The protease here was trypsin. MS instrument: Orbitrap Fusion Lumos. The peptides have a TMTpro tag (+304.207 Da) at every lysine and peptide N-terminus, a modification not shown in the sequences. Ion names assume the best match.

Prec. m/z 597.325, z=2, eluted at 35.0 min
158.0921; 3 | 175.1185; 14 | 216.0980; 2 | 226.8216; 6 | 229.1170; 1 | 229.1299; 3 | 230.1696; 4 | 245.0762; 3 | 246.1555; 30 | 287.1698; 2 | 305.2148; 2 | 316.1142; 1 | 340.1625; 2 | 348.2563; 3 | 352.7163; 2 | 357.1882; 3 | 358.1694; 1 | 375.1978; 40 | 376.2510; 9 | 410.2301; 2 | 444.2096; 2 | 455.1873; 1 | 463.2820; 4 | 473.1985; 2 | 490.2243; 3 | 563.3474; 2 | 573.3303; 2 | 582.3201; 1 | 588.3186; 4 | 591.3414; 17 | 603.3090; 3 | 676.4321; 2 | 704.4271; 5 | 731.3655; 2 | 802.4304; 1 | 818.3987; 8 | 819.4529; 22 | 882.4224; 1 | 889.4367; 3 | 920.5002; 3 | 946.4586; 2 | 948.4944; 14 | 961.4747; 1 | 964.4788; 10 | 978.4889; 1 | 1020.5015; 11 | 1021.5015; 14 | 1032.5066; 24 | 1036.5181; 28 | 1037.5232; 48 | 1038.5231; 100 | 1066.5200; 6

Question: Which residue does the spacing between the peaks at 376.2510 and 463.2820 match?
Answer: The two peaks differ by 87.0310; this matches serine (S), residue mass 87.0320.

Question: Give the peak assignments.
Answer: y_1 +R at 175.12, y_2 +A at 246.16, y_3 +E at 375.20, y_4 +D at 490.22, y_5 +L at 603.31, y_6 +Q at 731.37, y_7 +S at 818.40, b_1 +A at 376.25, b_2 +S at 463.28, b_3 +Q at 591.34, b_4 +L at 704.43, b_5 +D at 819.45, b_6 +E at 948.49, y_1-NH3 at 158.09, y_2-NH3 at 229.13, y_3-H2O at 357.19, y_3-NH3 at 358.17, y_4-NH3 at 473.20, b_3-H2O at 573.33, b_5-NH3 at 802.43, a_1 at 348.26, a_3 at 563.35, a_4 at 676.43, a_6 at 920.50, precursor-H2O 2+ at 588.32, internal-SQ at 216.10, internal-LD at 229.12, internal-DE at 245.08, internal-DEA at 316.11, internal-SQLD at 444.21, intact tag at 305.21

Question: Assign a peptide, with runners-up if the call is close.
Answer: ASQLDEAR (prob. 0.99)

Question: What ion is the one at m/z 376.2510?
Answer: mz=376.2510; ion=b_1; description=the first residue (A), charge 1+

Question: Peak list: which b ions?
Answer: b1, b2, b3, b4, b5 and b6.

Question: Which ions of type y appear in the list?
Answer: y1, y2, y3, y4, y5, y6 and y7.